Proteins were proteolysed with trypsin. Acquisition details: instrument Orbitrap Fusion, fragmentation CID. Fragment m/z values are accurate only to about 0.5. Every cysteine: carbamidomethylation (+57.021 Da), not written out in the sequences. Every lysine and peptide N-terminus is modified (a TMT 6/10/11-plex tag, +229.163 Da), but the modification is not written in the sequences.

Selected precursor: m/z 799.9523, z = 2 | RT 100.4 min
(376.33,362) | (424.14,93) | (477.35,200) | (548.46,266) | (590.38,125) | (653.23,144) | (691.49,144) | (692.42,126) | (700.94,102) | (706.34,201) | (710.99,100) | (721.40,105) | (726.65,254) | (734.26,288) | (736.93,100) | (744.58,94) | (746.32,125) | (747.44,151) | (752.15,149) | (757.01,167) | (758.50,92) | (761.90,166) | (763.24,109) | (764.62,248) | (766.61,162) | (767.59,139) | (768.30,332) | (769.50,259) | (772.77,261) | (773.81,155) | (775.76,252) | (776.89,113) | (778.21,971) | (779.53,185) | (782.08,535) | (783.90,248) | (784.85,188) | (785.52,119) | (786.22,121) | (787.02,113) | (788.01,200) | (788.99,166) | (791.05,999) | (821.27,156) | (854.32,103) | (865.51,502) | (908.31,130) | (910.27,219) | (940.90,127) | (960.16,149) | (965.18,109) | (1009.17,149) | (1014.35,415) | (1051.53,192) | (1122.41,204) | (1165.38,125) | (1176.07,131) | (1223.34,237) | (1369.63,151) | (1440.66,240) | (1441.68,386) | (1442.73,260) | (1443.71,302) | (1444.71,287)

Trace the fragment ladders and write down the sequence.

The uncharged mass of the precursor at m/z 799.9523 (2+) is 1597.890 Da.

y series read C-terminus first; origin at water plus a proton (19.018):
y1 376.33: +357.31 = K(+229.16)
y2 477.35: +101.02 = T
y3 590.38: +113.03 = L/I
y4 691.49: +101.11 = T
y5 778.21: +86.72 = S
y6 865.51: +87.30 = S
y7 1051.53: +186.02 = W
From the end of the y ladder to the whole peptide (MH+): 547.37 = a gap of unknown composition

b series (read from the N-terminus; start 1.007, a proton):
b? 548.46: +547.45 = a gap of unknown composition
b? 734.26: +185.80 = W
b? 821.27: +87.01 = S
b? 908.31: +87.04 = S
b? 1122.41: +214.10 = a gap that may be D + V, or L/I + T (this step gives no order)
From the last b ion up to MH+ less water: 458.48 = a gap that may be K(+229.16) + T (this step gives no order)

Combined: <547.45>WSSTLTK. These steps give only the mass of each gap. Leu and Ile weigh the same, so both are written L.

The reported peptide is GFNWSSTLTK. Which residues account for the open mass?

- [TMT6plex]-GFN: calculated 547.296, observed 547.45
The peptide's calculated mass is 1597.887 Da.

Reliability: 99%
Ions assigned: y1+ at 376.33, y2+ at 477.35, y3+ at 590.38, y4+ at 691.49, y5+ at 778.21, y6+ at 865.51, y7+ at 1051.53, b3+ at 548.46, b4+ at 734.26, b5+ at 821.27, b6+ at 908.31, b8+ at 1122.41, a4+ at 706.34, prec-H2O++ at 791.05